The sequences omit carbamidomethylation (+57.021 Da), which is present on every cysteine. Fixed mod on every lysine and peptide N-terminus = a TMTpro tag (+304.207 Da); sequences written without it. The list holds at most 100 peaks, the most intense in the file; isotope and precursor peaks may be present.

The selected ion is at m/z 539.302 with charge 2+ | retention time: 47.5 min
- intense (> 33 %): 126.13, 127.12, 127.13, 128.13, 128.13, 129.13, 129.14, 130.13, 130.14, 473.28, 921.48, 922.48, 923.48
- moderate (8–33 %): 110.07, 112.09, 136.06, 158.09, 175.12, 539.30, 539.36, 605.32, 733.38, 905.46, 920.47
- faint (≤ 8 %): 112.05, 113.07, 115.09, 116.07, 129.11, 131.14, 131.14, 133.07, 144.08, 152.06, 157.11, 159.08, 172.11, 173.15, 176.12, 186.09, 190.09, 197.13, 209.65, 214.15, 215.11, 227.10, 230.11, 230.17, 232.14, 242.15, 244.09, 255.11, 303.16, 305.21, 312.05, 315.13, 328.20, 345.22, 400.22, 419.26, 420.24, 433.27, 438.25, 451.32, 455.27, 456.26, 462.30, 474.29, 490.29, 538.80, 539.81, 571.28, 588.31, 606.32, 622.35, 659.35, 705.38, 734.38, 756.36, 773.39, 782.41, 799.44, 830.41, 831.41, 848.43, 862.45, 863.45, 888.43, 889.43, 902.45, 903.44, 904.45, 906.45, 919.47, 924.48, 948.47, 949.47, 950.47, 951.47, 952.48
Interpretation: NADQLGR (prob. 99%)
Mods: only the fixed ones
Chemical formula: C38[13C]7H77N13[15N]2O15
Theoretical neutral mass: 1076.5899 Da
Cleavages seen: 6 of 6
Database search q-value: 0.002
Protein: Pyroglutamyl-peptidase 1 (PGPEP1, Q9NXJ5)
Position in protein: 177-183
Organism: Homo sapiens
Specificity: one end was not made by the enzyme
Order taken from the database: none
Matched peaks: {"175.12": "y1", "232.14": "y2", "345.22": "y3", "473.28": "y4", "588.31": "y5", "659.35": "y6", "419.26": "b1", "490.29": "b2", "605.32": "b3", "733.38": "b4", "157.11": "y1-H2O", "158.09": "y1-NH3", "215.11": "y2-NH3", "328.20": "y3-NH3", "455.27": "y4-H2O", "456.26": "y4-NH3", "571.28": "y5-NH3", "462.30": "a2", "705.38": "a4", "539.30": "precursor^2", "315.13": "int. ADQ", "112.09": "imm R-NH3", "129.11": "imm R", "305.21": "intact tag", "126.13": "reporter ion", "127.12": "reporter ion", "127.13": "reporter ion", "128.13": "reporter ion", "128.13": "reporter ion", "129.13": "reporter ion", "129.14": "reporter ion", "130.13": "reporter ion", "130.14": "reporter ion", "131.14": "reporter ion", "131.14": "reporter ion", "176.12": "y1 M+1", "474.29": "y4 M+1", "539.81": "precursor^2 M+1", "606.32": "b3 M+1", "734.38": "b4 M+1"}

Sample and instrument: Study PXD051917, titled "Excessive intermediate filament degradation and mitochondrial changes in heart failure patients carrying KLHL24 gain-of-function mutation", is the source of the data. The sample was prepared from Homo sapiens. The protein sample was treated with trypsin for digestion. Mass spectrometer: Orbitrap Exploris 480. Fragmentation method: HCD.